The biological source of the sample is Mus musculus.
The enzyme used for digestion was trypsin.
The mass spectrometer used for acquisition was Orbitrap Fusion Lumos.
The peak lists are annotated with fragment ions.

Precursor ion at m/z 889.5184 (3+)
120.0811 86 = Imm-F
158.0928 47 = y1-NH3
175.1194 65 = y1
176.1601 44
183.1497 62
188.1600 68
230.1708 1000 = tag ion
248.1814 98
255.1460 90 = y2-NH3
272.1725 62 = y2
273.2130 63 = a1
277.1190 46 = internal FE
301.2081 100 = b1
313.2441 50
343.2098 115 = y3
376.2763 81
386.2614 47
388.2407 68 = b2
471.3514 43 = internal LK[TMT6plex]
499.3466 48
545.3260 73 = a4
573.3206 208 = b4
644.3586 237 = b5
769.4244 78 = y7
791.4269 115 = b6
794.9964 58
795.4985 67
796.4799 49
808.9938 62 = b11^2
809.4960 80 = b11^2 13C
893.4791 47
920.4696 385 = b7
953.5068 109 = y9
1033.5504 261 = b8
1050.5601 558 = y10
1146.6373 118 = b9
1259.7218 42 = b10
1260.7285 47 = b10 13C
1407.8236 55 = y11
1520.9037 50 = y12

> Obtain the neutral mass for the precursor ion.
The m/z less the proton mass (1.00728), all multiplied by 3, is 2665.533 Da.

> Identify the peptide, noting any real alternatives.
- [TMT6plex]-ASGQAFELILK[TMT6plex]PPSPISEAPR, probability 99%